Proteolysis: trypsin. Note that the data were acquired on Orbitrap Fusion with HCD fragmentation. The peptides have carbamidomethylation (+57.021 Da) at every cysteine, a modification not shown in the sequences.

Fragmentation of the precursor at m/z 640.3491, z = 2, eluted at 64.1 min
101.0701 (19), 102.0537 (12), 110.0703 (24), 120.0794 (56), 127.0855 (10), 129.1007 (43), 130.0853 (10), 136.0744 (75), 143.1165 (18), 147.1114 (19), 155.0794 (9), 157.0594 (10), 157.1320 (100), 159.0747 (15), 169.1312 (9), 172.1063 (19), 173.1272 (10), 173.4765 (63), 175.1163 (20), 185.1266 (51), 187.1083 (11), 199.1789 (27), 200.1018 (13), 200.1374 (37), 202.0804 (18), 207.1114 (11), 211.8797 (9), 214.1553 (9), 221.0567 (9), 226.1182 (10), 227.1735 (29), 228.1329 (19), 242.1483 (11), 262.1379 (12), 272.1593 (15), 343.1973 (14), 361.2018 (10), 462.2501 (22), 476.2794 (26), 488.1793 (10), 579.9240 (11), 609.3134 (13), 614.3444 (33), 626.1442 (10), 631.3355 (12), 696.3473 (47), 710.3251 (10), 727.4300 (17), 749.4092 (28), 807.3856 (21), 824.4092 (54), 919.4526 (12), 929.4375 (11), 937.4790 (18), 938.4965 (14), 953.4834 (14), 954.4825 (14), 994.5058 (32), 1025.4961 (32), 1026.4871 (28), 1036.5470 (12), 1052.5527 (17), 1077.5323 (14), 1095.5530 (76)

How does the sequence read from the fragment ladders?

The 2+ precursor at m/z 640.3491 corresponds to a neutral mass of 1278.684 Da.

Here is the y series, read from the C-terminus and starting from water plus a proton (19.018):
y1 147.1114: +128.0936 = K
y2 262.1379: +115.0265 = D
y3 361.2018: +99.0639 = V
y4 462.2501: +101.0483 = T
y5 609.3134: +147.0633 = F
y6 696.3473: +87.0339 = S
y7 824.4092: +128.0619 = Q
y8 937.4790: +113.0698 = L/I
y9 994.5058: +57.0268 = G
y10 1095.5530: +101.0472 = T
Last y ion to whole peptide (MH+): 184.14 = tentatively A + L/I, order unknown

b series, N-terminal end first, starting from the mass of a proton (1.007):
b2 185.1266: +184.1193 = tentatively A + L/I, order unknown
b4 343.1973: +158.0707 = tentatively A + S, or G + T, order unknown

What the steps support is [gap 184.1193]TGLQSFTVDK; they leave the rest open. Each L may be isoleucine.

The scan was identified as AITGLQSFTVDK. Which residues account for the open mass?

- AI: calculated 184.121, observed 184.1193
Total: 1278.682 Da calculated, 1278.684 Da from the precursor.

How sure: 99%
Matched peaks: 101.0701: Imm-Q; 120.0794: Imm-F; 129.1007: y1-18; 130.0853: y1-17; 147.1114: y1; 157.1320: a2; 185.1266: b2; 262.1379: y2; 272.1593: int. ITG; 343.1973: b4; 361.2018: y3; 462.2501: y4; 609.3134: y5; 631.3355: prec-18(2+); 696.3473: y6; 807.3856: y7-17; 824.4092: y7; 937.4790: y8; 994.5058: y9; 1077.5323: y10-18; 1095.5530: y10